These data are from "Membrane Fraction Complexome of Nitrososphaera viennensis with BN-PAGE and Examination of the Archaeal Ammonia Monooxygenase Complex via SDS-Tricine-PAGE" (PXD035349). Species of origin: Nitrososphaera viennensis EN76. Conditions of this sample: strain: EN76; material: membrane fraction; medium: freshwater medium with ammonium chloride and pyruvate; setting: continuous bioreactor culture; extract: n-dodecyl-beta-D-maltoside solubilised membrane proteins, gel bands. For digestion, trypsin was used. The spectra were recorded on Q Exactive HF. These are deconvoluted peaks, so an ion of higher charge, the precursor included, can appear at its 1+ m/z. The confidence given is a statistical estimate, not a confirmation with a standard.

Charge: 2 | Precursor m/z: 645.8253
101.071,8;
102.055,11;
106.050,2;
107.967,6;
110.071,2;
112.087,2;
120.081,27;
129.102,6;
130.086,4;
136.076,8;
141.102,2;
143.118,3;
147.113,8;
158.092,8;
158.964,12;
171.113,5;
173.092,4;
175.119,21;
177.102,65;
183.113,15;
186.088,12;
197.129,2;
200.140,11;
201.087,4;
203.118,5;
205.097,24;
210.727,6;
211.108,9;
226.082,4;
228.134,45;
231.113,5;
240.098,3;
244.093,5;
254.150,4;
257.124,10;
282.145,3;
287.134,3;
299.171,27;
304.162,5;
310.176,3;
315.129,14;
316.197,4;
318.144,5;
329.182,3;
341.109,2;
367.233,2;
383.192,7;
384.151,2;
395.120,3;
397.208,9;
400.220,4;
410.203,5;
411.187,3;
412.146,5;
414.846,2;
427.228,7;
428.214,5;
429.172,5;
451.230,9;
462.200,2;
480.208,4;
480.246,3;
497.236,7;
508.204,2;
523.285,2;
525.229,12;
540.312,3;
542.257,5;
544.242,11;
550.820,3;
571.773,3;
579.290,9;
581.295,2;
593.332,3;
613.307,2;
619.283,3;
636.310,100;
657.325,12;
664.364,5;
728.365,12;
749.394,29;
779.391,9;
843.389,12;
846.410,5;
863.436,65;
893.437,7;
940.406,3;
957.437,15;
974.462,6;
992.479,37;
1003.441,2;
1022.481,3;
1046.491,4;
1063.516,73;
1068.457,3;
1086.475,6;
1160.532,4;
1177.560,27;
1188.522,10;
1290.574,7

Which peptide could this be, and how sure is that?
INAENIGQFER
Estimated confidence: 0.99

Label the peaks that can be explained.
- Q immonium, 101.071
- E immonium, 102.055
- R-NH3 immonium, 112.087
- F immonium, 120.081
- int IG-CO, 143.118
- y1-NH3, 158.092
- int IG, 171.113
- int AE-CO, 173.092
- y1, 175.119
- int NA, 186.088
- a2, 200.140
- int AE, 201.087
- b2-NH3, 211.108
- int EN-H2O, 226.082
- b2, 228.134
- int EN, 244.093
- b3-NH3, 282.145
- y2-NH3, 287.134
- b3, 299.171
- y2, 304.162
- int NAE, 315.129
- a4, 400.220
- b4-H2O, 410.203
- b4-NH3, 411.187
- b4, 428.214
- int NAEN, 429.172
- y3, 451.230
- int GQFE, 462.200
- b5-NH3, 525.229
- b5, 542.257
- y4, 579.290
- y5-NH3, 619.283
- y5, 636.310
- y6, 749.394
- y7-NH3, 846.410
- y7, 863.436
- y8-H2O, 974.462
- y8, 992.479
- y9-NH3, 1046.491
- y9, 1063.516
- y10-NH3, 1160.532
- y10, 1177.560

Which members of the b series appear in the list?
b2, b3, b4 and b5.